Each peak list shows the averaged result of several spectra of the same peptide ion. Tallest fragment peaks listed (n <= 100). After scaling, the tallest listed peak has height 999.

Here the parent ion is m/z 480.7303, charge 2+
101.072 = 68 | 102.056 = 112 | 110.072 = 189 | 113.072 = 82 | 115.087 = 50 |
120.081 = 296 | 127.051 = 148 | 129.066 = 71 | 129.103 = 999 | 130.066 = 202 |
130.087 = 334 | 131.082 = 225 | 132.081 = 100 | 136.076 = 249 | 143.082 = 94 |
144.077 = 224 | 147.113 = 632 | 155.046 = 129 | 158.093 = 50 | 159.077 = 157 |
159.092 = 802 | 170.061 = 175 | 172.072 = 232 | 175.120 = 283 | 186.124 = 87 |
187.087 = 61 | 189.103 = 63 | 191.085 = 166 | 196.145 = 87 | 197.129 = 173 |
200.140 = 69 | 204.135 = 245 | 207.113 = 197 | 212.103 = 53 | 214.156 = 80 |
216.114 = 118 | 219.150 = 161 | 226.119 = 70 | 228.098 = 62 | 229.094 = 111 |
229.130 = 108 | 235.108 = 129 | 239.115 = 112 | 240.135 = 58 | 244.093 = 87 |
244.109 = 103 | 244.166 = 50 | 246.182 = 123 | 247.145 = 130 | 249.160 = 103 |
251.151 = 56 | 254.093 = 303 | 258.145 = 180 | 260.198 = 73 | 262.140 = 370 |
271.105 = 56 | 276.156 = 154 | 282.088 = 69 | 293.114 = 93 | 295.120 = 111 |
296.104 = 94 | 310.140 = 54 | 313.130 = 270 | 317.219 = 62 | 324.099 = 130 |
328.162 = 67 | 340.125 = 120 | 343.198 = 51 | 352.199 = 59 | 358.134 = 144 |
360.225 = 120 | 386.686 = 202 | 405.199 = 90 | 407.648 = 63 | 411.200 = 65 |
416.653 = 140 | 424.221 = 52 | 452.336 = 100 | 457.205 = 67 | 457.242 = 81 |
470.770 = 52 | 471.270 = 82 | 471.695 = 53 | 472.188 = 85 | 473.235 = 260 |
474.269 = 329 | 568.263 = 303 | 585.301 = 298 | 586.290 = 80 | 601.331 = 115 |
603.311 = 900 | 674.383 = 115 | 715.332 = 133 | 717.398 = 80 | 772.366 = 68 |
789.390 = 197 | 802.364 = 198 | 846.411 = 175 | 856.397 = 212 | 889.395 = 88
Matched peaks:
129.103  y1-H2O
603.311  y5
159.092  immonium W
147.113  y1
130.087  y1-NH3
474.269  y4
585.301  y5-H2O
172.072  b2
144.077  a2
386.686  y6-NH3^2
789.390  y6
846.411  y7
358.134  internal ENN
155.046  b2-NH3
246.182  y2
360.225  y3
340.125  internal ENN-H2O
102.056  immonium E
457.242  y4-NH3
586.290  y5-NH3
772.366  y6-NH3
328.162  internal NNV
457.205  internal ENNV
343.198  y3-NH3
Likeliest peptide: NGWENNVK
Conf.: 0.99
Mods: none; Chemical formula: C41H61N13O14; Calculated monoisotopic mass: 959.4461 Da; Share of listed intensity explained: 40%; Protein match: Uncharacterized protein YcjY (ycjY, P76049); Position in protein: 150-157; Protein's organism: Escherichia coli

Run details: The biological source of the sample is Escherichia coli. Fragmentation: HCD.